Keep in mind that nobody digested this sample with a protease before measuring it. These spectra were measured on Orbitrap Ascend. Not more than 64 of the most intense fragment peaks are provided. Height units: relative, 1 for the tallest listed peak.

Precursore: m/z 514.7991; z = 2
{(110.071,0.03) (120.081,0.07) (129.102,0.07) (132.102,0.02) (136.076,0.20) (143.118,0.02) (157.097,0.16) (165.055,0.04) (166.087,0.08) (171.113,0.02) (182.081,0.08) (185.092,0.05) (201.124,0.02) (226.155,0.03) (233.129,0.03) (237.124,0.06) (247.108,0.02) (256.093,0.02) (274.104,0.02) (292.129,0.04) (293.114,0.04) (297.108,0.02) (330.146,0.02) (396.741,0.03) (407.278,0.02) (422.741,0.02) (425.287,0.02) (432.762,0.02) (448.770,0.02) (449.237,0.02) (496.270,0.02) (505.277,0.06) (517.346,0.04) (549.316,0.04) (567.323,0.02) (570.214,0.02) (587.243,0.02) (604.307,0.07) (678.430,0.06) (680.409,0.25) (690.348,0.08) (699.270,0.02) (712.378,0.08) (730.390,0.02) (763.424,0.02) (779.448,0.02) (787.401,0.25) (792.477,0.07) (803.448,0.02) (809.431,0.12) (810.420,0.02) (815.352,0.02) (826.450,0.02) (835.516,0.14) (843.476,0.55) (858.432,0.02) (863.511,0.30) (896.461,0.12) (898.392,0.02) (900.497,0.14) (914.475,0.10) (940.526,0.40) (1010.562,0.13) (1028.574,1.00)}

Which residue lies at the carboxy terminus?
Phenylalanine, written F.

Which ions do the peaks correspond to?
166.087 = y1 +F; 237.124 = y2 +A; 604.307 = y7; 803.448 = y9 +KA; 900.497 = y10 +P; 226.155 = b2 +KP; 425.287 = b4 +KA; 678.430 = b7 +PGV; 792.477 = b9 +GG; 396.741 = b9++; 863.511 = b10 +A; 407.278 = b4-H2O; 835.516 = a10; 120.081 = imm F

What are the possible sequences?
KPKAPGVGGAF
P(correct): 99%
Other contenders: none